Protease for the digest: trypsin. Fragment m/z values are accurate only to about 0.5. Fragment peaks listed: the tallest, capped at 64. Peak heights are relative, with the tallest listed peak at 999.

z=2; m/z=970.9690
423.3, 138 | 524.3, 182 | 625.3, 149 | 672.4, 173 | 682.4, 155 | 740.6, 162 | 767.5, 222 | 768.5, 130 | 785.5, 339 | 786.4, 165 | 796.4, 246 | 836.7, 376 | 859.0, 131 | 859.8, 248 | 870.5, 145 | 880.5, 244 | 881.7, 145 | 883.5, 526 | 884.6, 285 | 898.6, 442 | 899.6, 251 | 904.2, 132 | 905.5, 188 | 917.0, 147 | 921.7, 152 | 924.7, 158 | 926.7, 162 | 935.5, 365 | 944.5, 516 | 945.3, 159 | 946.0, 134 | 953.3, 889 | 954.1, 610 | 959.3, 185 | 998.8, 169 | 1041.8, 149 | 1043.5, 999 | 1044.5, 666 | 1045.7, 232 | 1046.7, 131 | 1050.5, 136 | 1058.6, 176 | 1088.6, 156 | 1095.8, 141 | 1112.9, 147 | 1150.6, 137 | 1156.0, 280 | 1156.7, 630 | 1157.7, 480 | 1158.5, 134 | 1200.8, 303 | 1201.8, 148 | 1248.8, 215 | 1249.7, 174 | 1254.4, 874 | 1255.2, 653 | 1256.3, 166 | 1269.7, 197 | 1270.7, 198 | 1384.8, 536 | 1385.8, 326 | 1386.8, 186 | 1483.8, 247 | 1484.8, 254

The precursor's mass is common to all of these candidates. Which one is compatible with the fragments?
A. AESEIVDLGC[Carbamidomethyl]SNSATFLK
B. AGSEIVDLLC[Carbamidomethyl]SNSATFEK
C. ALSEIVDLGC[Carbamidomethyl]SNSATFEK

Candidate B, AGSEIVDLLC[Carbamidomethyl]SNSATFEK.

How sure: 0.99
What each peak is: 1043.5 -> y9, 1044.5 -> y9 13C, 1156.7 -> y10, 1384.8 -> y12, 883.5 -> y8, 1157.7 -> y10 13C, 898.6 -> b9, 935.5 -> y17++, 785.5 -> b8, 1385.8 -> y12 13C, 884.6 -> y8 13C, 1484.8 -> y13 13C, 899.6 -> b9 13C, 1483.8 -> y13, 796.4 -> y7, 880.5 -> b9-H2O, 767.5 -> b8-H2O, 1270.7 -> y11 13C, 1269.7 -> y11, 524.3 -> y4, 1058.6 -> b10, 672.4 -> b7, 786.4 -> b8 13C, 682.4 -> y6, 881.7 -> b9-H2O 13C, 423.3 -> y3, 768.5 -> b8-H2O 13C